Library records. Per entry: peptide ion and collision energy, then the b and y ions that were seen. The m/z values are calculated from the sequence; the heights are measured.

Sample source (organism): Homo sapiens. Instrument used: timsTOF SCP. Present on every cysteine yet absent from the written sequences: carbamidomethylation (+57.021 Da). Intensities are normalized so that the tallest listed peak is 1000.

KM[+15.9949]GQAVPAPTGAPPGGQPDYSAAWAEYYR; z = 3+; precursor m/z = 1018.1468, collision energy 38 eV
338.182 = 536 = y2; 527.771 = 339 = b11^2+;
611.816 = 1000 = b13^2+; 631.323 = 378 = b6;
717.364 = 921 = b16^2+; 781.393 = 953 = b17^2+;
799.413 = 425 = b8; 964.434 = 646 = y17^2+;
1083.518 = 362 = b23^2+; 1125.572 = 441 = b12

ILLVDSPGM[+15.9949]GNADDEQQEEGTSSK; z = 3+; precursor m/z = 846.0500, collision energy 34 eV
321.177 = 593 = y3; 340.259 = 1000 = b3;
422.225 = 423 = y4; 439.328 = 959 = b4;
479.246 = 715 = y5; 497.228 = 911 = y9^2+;
554.355 = 350 = b5; 608.289 = 439 = y6;
619.263 = 764 = y11^2+; 641.387 = 602 = b6;
676.776 = 732 = y12^2+; 737.331 = 577 = y7;
738.440 = 992 = b7; 865.390 = 455 = y8;
942.496 = 683 = b9; 948.382 = 634 = y18^2+;
991.898 = 976 = y19^2+; 993.448 = 667 = y9;
1049.411 = 423 = y20^2+; 1113.561 = 73 = b11;
1122.491 = 154 = y10; 1237.518 = 829 = y11;
1423.582 = 73 = y13

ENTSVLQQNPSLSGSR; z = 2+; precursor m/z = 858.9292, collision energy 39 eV
244.093 = 82 = b2; 319.172 = 536 = y3;
345.140 = 1000 = b3; 406.204 = 673 = y4;
432.173 = 709 = b4; 519.289 = 973 = y5;
531.241 = 754 = b5; 606.321 = 555 = y6;
644.325 = 682 = b6; 703.373 = 836 = y7;
772.384 = 582 = b7; 817.416 = 646 = y8;
900.442 = 373 = b8; 945.475 = 209 = y9;
1014.485 = 627 = b9; 1073.533 = 118 = y10;
1186.617 = 491 = y11; 1372.718 = 409 = y13

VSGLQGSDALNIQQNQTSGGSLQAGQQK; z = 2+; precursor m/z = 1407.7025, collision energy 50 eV
460.251 = 710 = y4; 531.289 = 800 = y5;
659.347 = 580 = y6; 772.431 = 250 = y7;
815.389 = 740 = b9; 859.463 = 90 = y8;
1042.516 = 610 = b11; 1060.538 = 1000 = y11

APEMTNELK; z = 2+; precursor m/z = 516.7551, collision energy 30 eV
260.197 = 353 = y2; 298.140 = 292 = b3;
389.239 = 248 = y3; 503.282 = 301 = y4;
604.330 = 169 = y5; 644.271 = 209 = b6;
735.371 = 1000 = y6; 773.313 = 221 = b7;
864.413 = 227 = y7; 961.466 = 270 = y8

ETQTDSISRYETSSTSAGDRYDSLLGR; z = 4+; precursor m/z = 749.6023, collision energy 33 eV
359.156 = 347 = b3; 460.204 = 799 = b4;
490.270 = 368 = y8^2+; 509.744 = 615 = b9^2+;
545.341 = 264 = y5; 575.231 = 753 = b5;
576.294 = 510 = y10^2+; 611.812 = 310 = y11^2+;
655.328 = 686 = y12^2+; 662.263 = 326 = b6;
705.852 = 791 = y13^2+; 706.320 = 397 = b12^2+;
749.368 = 381 = y14^2+; 749.836 = 531 = b13^2+;
775.347 = 439 = b7; 792.884 = 557 = y15^2+;
823.431 = 460 = y7; 843.408 = 665 = y16^2+;
862.379 = 540 = b8; 907.929 = 1000 = y17^2+;
989.461 = 343 = y18^2+

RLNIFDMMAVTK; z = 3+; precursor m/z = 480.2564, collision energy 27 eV
270.192 = 691 = b2; 347.229 = 586 = y3;
384.235 = 450 = b3; 418.266 = 822 = y4;
497.319 = 613 = b4; 549.307 = 597 = y5;
644.388 = 445 = b5; 680.347 = 356 = y6;
759.415 = 398 = b6; 795.374 = 1000 = y7;
890.455 = 366 = b7; 942.442 = 319 = y8

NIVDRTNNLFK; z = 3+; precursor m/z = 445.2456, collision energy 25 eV
261.158 = 406 = y4^2+; 294.181 = 357 = y2;
407.265 = 290 = y3; 504.267 = 1000 = y8^2+;
521.308 = 255 = y4; 553.801 = 587 = y9^2+;
813.421 = 259 = b7

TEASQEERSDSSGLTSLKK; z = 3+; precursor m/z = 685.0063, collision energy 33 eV
231.098 = 655 = b2; 302.135 = 1000 = b3;
389.167 = 634 = b4; 460.774 = 239 = y9^2+;
475.324 = 570 = y4; 517.225 = 591 = b5;
576.372 = 465 = y5; 610.755 = 887 = b11^2+;
639.854 = 465 = y12^2+; 746.477 = 465 = y7;
768.897 = 965 = y14^2+; 789.848 = 648 = b15^2+;
832.926 = 63 = y15^2+; 833.509 = 627 = y8;
911.961 = 176 = y17^2+; 920.541 = 162 = y9;
976.482 = 901 = y18^2+

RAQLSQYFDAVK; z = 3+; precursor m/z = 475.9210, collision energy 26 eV
317.218 = 410 = y3; 356.204 = 854 = b3;
432.245 = 1000 = y4; 469.288 = 785 = b4;
556.320 = 340 = b5; 579.314 = 715 = y5;
684.379 = 493 = b6; 742.377 = 681 = y6;
870.436 = 924 = y7; 957.468 = 417 = y8

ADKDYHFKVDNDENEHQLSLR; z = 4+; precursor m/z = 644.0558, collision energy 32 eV
315.166 = 368 = b3; 365.661 = 597 = b6^2+;
375.235 = 342 = y3; 377.222 = 947 = y6^2+;
430.193 = 368 = b4; 441.743 = 1000 = y7^2+;
488.319 = 412 = y4; 498.765 = 513 = y8^2+;
503.243 = 605 = b8^2+; 552.777 = 452 = b9^2+;
563.286 = 553 = y9^2+; 610.291 = 947 = b10^2+;
616.378 = 960 = y5; 677.821 = 509 = y11^2+;
724.826 = 553 = b12^2+; 730.315 = 189 = b6;
735.334 = 460 = y12^2+; 753.437 = 189 = y6;
784.869 = 373 = y13^2+; 846.368 = 171 = b14^2+;
848.916 = 583 = y14^2+; 877.384 = 241 = b7;
882.479 = 254 = y7; 910.890 = 382 = b15^2+;
922.450 = 303 = y15^2+; 996.522 = 228 = y8;
1072.511 = 412 = y17^2+

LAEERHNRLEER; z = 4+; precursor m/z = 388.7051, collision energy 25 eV
304.162 = 770 = y2; 433.204 = 903 = y3;
477.249 = 1000 = y7^2+; 546.288 = 796 = y4;
599.315 = 434 = b5; 689.347 = 540 = b11^2+

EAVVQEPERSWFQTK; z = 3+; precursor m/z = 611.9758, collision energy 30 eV
300.155 = 480 = b3; 541.275 = 1000 = y8^2+;
589.801 = 608 = y9^2+; 654.323 = 729 = y10^2+;
656.325 = 372 = b6; 718.352 = 635 = y11^2+;
767.886 = 696 = y12^2+; 817.420 = 554 = y13^2+;
952.500 = 635 = y7

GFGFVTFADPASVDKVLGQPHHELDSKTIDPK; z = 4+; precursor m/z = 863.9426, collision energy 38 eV
244.166 = 475 = y2; 262.119 = 463 = b3;
409.187 = 759 = b4; 452.243 = 512 = y8^2+;
508.255 = 1000 = b5; 609.303 = 914 = b6;
770.378 = 340 = b15^2+; 903.478 = 407 = y8